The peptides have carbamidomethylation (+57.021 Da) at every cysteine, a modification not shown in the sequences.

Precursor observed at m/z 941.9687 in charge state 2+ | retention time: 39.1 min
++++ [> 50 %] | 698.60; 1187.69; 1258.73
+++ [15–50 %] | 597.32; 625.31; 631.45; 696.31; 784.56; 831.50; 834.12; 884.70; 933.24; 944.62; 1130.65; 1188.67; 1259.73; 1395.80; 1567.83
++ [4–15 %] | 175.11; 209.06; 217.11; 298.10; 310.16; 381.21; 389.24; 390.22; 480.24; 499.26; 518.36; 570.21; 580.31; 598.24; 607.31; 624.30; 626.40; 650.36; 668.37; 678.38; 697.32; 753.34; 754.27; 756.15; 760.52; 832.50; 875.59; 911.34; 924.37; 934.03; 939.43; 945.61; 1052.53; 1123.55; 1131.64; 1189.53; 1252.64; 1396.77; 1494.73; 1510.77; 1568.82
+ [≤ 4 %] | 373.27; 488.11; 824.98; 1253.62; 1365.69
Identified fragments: 175.11: y1 | 217.11: b2 | 298.10: b3-H2O | 373.27: b4 | 389.24: y3 | 488.11: b5 | 518.36: y4 | 597.32: a6 | 607.31: b6-H2O | 625.31: b6 | 626.40: b6 M+1 | 631.45: y5 | 668.37: a7 | 678.38: b7-H2O | 696.31: b7 | 697.32: b7 M+1 | 698.60: y12(2+) | 753.34: b8 | 754.27: b8 M+1 | 756.15: y13(2+) | 760.52: y6 | 784.56: y14(2+) | 824.98: y15-H2O(2+) | 831.50: y7 | 832.50: y7 M+1 | 834.12: y15(2+) | 875.59: y16-H2O(2+) | 884.70: y16(2+) | 933.24: precursor-H2O(2+) | 939.43: b9 | 944.62: y8 | 945.61: y8 M+1 | 1052.53: b10 | 1123.55: b11 | 1130.65: y9 | 1131.64: y9 M+1 | 1187.69: y10 | 1188.67: y10 M+1 | 1252.64: b12 | 1253.62: b12 M+1 | 1258.73: y11 | 1259.73: y11 M+1 | 1365.69: b13 | 1395.80: y12 | 1396.77: y12 M+1 | 1494.73: b14 | 1510.77: y13 | 1567.83: y14 | 1568.82: y14 M+1
Sequence: DTVGDHAGWLAEIETIR
Chance of being right: 0.99
Modifications: none; Formula: C82H127N23O28; Precursor mass error: +0.4 ppm; Share of listed intensity explained: 91%; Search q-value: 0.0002; Order not fixed by the main ion series: T15-I16

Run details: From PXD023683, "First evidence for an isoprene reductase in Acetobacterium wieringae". Sample conditions: organism: enrichment culture (Acetobacterium wieringae and Comamonas sp.); material: cells; medium: H2/bicarbonate minimal medium; treatment: isoprene; time: 10 days. Digestion: trypsin. Recorded with HCD fragmentation (instrument: Orbitrap Fusion Lumos). Fragment m/z values are accurate only to about 0.5.